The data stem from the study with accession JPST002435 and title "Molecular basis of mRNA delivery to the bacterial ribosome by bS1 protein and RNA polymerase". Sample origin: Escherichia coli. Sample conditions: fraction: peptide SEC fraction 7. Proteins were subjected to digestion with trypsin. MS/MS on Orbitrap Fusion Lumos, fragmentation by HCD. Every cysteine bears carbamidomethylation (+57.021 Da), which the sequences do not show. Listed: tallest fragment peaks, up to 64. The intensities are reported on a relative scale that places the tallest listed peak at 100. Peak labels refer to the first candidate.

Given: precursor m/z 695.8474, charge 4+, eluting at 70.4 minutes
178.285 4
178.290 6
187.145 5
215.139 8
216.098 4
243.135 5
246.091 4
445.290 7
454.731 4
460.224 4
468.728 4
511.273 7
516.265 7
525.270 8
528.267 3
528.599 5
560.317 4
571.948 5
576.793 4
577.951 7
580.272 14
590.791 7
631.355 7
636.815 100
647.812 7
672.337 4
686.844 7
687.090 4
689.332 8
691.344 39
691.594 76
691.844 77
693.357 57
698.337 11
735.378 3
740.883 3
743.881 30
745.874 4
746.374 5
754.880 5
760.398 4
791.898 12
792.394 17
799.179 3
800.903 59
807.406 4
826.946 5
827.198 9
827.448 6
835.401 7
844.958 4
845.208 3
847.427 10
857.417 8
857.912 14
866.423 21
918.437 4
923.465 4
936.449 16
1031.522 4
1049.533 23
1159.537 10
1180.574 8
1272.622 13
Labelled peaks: 636.815 y13^2+, 691.844 prec-17^4+ M+1, 691.594 prec-17^4+, 800.903 y16^2+, 693.357 y14^2+, 691.344 prec-18^4+, 743.881 y15^2+, 1049.533 b8, 866.423 y17^2+, 792.394 y16-17^2+, 936.449 b7, 857.912 y17-17^2+, 580.272 y12^2+, 1272.622 y13, 791.898 y16-18^2+, 698.337 b11^2+, 847.427 y8, 1159.537 y12, 215.139 a2, 857.417 y17-18^2+, 689.332 b11-18^2+, 525.270 b8^2+, 1180.574 b9, 590.791 b9^2+, 445.290 y4, 577.951 y17^3+, 631.355 y6, 516.265 b8-18^2+, 647.812 b10^2+, 835.401 b6, 243.135 b2, 754.880 b12^2+, 746.374 b12-18^2+ M+1, 216.098 internal NT, 246.091 internal MN, 807.406 a6, 745.874 b12-18^2+, 918.437 b7-18, 468.728 b7^2+, 672.337 b5, 560.317 y5, 1031.522 b8-18, 760.398 y7, 460.224 internal TLMN
Peptide matches:
- IEKDWYTLMNTIIN[Ammonia-loss]GSASEADAARK (prob. 0.70)